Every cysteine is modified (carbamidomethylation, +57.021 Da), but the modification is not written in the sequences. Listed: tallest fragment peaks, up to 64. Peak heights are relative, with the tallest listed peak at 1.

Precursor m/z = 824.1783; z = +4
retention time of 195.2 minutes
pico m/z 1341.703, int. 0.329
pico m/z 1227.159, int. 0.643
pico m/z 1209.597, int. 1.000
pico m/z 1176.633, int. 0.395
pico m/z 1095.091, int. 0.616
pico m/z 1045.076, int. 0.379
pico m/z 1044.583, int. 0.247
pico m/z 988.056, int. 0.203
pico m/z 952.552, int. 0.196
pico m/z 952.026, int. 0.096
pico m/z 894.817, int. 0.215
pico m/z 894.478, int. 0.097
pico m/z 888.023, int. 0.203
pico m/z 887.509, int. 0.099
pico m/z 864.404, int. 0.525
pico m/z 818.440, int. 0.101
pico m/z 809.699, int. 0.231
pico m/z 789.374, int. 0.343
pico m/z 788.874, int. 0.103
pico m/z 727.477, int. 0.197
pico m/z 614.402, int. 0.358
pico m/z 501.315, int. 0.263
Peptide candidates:
1. VNGNEVEVTYTNAEGEQKITFDKLIVAVGR 0.90
Formula: C144H233N39O49; Monoisotopic mass: 3292.6939 Da; Precursor error: -3.0 ppm; Cleavages seen: 10 of 29; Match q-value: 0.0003; Stretches of unproven order: V1-V6, E7-V8, N12-A13, G15-K23, V26-R30
What each peak is:
| m/z | ion |
|---|---|
| 501.315 | y5 |
| 614.402 | y6 |
| 727.477 | y7 |
| 818.440 | y22+++ |
| 887.509 | y16++ |
| 894.478 | y24+++ |
| 894.817 | y24+++ isotope |
| 952.026 | y17++ |
| 1044.583 | y19++ |
| 1045.076 | y19++ isotope |
| 1095.091 | y20++ |
| 1176.633 | y21++ |
| 1227.159 | y22++ |

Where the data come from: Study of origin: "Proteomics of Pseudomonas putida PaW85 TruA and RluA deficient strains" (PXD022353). Sample origin: Pseudomonas putida KT2440. The sample: strain: PaW85 (KT2440 isogenic); material: whole cells; genotype: wild type; medium: M9 glucose + casamino acids; time: mid-log phase. The peptides result from digestion with trypsin. Run on LTQ Orbitrap XL.